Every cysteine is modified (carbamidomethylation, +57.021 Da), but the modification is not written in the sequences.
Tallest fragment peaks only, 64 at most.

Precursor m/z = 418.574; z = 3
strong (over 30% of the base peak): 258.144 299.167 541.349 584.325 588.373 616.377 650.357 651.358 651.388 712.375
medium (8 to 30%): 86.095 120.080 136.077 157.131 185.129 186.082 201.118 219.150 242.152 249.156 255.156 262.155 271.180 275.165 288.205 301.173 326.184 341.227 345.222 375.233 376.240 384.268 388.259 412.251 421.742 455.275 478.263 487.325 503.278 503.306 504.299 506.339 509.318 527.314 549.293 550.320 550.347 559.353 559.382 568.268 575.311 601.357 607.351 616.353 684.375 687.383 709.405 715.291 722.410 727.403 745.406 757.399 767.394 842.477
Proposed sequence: LANLPEEVIQK
Assignment confidence: very strong, 99%
Modified residues: none
Chemical formula: C56H96N14O18
Calculated mass: 1252.7027 Da
Explained intensity: 29%
Bonds covered: 7 of 10
Source protein: DNA mismatch repair protein Msh6 (MSH6, P52701)
Precursor neutral mass: 1252.700 Da
Order not shown by the fragments: L1-A2, I9-K11
Ions assigned: immonium L/I at 86.10 | a(2) at 157.13 | b(2) at 185.13 | y(2)-NH3 at 258.14 | a(3) at 271.18 | b(3) at 299.17 | y(3) at 388.26 | b(4) at 412.25 | y(7)++ at 421.74 | y(4) at 487.33 | b(5) at 509.32 | y(5) at 616.38 | y(6)-H2O at 727.40 | y(6) at 745.41 | b(7) at 767.39 | y(7) at 842.48

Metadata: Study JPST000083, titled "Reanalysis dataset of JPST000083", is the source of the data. Sampled organism(s): Homo sapiens. Recorded for this sample: strain: 414C2 induced pluripotent stem cell line; material: cells. Proteolysis was carried out with trypsin. The experiment used TripleTOF 5600 as its mass spectrometer.